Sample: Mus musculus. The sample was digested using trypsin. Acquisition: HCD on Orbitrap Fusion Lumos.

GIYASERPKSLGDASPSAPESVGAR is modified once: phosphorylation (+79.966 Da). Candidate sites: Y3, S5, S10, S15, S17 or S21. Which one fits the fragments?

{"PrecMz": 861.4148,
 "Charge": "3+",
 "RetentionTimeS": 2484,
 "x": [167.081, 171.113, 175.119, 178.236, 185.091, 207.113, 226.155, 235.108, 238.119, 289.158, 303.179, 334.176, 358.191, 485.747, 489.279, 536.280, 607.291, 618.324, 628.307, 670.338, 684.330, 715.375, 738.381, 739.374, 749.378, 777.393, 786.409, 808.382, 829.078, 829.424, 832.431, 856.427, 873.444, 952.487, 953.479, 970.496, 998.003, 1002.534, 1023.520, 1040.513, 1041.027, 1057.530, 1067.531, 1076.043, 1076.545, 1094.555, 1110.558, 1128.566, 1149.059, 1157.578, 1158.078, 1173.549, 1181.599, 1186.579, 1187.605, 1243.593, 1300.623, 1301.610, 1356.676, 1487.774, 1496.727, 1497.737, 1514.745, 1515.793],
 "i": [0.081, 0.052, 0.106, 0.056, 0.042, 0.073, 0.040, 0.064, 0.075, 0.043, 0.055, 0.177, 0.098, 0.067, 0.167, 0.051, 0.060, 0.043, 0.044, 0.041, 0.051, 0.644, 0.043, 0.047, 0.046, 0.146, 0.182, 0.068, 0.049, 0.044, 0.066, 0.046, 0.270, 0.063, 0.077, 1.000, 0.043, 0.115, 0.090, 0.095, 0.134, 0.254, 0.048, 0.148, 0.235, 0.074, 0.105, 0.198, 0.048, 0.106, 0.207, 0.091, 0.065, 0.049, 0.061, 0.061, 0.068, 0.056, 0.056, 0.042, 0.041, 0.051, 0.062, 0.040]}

It sits on S10: GIYASERPKS[+79.9663]LGDASPSAPESVGAR. Ion evidence (b7 at 777.393 and b9 at 1002.534) fits S10, not S5. y11 at 1057.530, y12 at 1128.566 and y14 at 1300.623: consistent with S10, not with S15. b3 at 334.176, b7 at 777.393 and b9 at 1002.534 will fit S10 but will not fit Y3.

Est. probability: 98%
Assigned peaks: int SP-H2O (167.081) | b2 (171.113) | y1 (175.119) | int SP (185.091) | int YA-CO (207.113) | int PK (226.155) | int YA (235.108) | y3 (303.179) | b3 (334.176) | y7++ (358.191) | y10++ (485.747) | y5 (489.279) | b10-H3PO4++ (536.280) | y6 (618.324) | y7 (715.375) | b7 (777.393) | y8 (786.409) | b8-H2O (856.427) | y9 (873.444) | y10-H2O (952.487) | y10-NH3 (953.479) | y10 (970.496) | b9 (1002.534) | y11-NH3 (1040.513) | y11 (1057.530) | y22-H3PO4++ (1076.043) | y22-H3PO4++ isotope (1076.545) | y12-H2O (1110.558) | y12 (1128.566) | y23-H3PO4++ (1157.578) | y23-H3PO4++ isotope (1158.078) | y13 (1243.593) | y14 (1300.623) | b15-H3PO4 (1514.745)